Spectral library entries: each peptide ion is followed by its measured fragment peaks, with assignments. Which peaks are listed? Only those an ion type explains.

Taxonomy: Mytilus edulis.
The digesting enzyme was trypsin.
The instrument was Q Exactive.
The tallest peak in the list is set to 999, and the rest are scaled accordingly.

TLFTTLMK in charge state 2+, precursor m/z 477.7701
74.0602 112 a_1
84.0808 193 Imm-K-NH3
86.0964 791 Imm-L/I
104.0528 46 Imm-M
120.0803 499 Imm-F
129.1018 240 y_1-H2O
130.0860 110 y_1-NH3
147.1118 178 y_1
187.1432 999 a_2
197.1266 23 b_2-H2O
215.1379 137 b_2
278.1514 88 y_2
332.1580 145 internal FTT-H2O
350.1701 43 internal FTT
391.2353 47 y_3
435.2608 17 a_4
445.2437 22 b_4-H2O
463.2528 20 b_4
492.2848 56 y_4
593.3311 90 y_5
722.3787 26 y_6-H2O
740.3997 288 y_6
Estimated probability: 0.99

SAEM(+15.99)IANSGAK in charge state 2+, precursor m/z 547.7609
84.0446 155 Imm-E-H2O
84.0809 302 Imm-K-NH3
86.0966 484 Imm-L/I
87.0554 137 Imm-N
102.0549 290 Imm-E
129.1019 484 y_1-H2O
130.0860 176 y_1-NH3
131.0812 999 a_2
147.1124 314 y_1
159.0760 697 b_2
173.0912 63 internal AE-CO
198.0868 94 internal SGA-H2O
201.0872 94 internal AE
216.0971 178 internal SGA
218.1499 109 y_2
259.0739 455 internal EM(+15.99)-H2O
275.1703 178 y_3
277.0846 337 internal EM(+15.99)
288.1182 307 b_3
330.1394 65 internal ANSG
362.2024 319 y_4
435.1519 181 b_4
459.2164 62 y_5-NH3
476.2453 401 y_5
484.2407 78 b_5-CH4SO
515.7578 126 p-CH4SO^2
660.3652 880 y_7
743.4007 324 y_8-CH4SO
807.3998 334 y_8
872.4470 173 y_9-CH4SO
936.4378 123 y_9
Estimated probability: 0.99